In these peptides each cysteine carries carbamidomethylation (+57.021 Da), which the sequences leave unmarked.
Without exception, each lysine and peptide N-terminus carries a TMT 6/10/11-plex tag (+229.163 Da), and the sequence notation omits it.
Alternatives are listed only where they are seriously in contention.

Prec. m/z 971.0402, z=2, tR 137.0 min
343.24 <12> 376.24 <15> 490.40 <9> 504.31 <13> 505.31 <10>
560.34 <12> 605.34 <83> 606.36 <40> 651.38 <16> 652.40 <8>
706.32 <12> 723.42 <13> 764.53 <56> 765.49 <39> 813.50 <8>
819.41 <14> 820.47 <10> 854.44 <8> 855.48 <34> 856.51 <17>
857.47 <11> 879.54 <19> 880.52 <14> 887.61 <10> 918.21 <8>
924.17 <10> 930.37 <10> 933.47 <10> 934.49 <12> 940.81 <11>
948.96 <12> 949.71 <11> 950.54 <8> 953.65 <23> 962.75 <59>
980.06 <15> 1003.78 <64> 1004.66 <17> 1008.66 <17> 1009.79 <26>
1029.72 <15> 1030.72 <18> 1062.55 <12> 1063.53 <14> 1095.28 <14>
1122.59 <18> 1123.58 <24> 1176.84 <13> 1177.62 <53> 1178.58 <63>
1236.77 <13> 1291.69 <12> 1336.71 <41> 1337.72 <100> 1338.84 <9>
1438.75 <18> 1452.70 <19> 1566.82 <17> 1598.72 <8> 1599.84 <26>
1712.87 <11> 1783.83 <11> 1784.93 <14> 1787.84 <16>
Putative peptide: LFDTLNEDLFQK (0.99)
PTMs: only the fixed ones
Bonds covered: 11 of 11
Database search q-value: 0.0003
Protein's organism: Homo sapiens
Measured neutral mass: 1940.066 Da
Residues whose order the peaks leave open: none
Assigned peaks:
343.24 <12>[b1] 376.24 <15>[y1] 490.40 <9>[b2] 504.31 <13>[y2] 505.31 <10>[unknown]
560.34 <12>[unknown] 605.34 <83>[b3] 606.36 <40>[b3 iso1] 651.38 <16>[y3] 652.40 <8>[y3 iso1]
706.32 <12>[b4] 723.42 <13>[unknown] 764.53 <56>[y4] 765.49 <39>[unknown] 813.50 <8>[unknown]
819.41 <14>[b5] 820.47 <10>[unknown] 854.44 <8>[unknown] 855.48 <34>[unknown] 856.51 <17>[unknown]
857.47 <11>[unknown] 879.54 <19>[y5] 880.52 <14>[unknown] 887.61 <10>[unknown] 918.21 <8>[unknown]
924.17 <10>[unknown] 930.37 <10>[unknown] 933.47 <10>[b6] 934.49 <12>[unknown] 940.81 <11>[unknown]
948.96 <12>[unknown] 949.71 <11>[unknown] 950.54 <8>[unknown] 953.65 <23>[unknown] 962.75 <59>[unknown]
980.06 <15>[unknown] 1003.78 <64>[unknown] 1004.66 <17>[unknown] 1008.66 <17>[y6] 1009.79 <26>[unknown]
1029.72 <15>[unknown] 1030.72 <18>[unknown] 1062.55 <12>[b7] 1063.53 <14>[unknown] 1095.28 <14>[unknown]
1122.59 <18>[y7] 1123.58 <24>[unknown] 1176.84 <13>[unknown] 1177.62 <53>[b8] 1178.58 <63>[unknown]
1236.77 <13>[unknown] 1291.69 <12>[unknown] 1336.71 <41>[y9] 1337.72 <100>[unknown] 1338.84 <9>[unknown]
1438.75 <18>[unknown] 1452.70 <19>[unknown] 1566.82 <17>[unknown] 1598.72 <8>[y11] 1599.84 <26>[unknown]
1712.87 <11>[unknown] 1783.83 <11>[unknown] 1784.93 <14>[unknown] 1787.84 <16>[unknown]

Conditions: The specimen is from Homo sapiens. Sample details: fraction: 18. Protein cleavage by trypsin. Fragmentation: CID; instrument: Orbitrap Fusion Lumos. Fragment masses are of low resolution, good to about 0.5 m/z.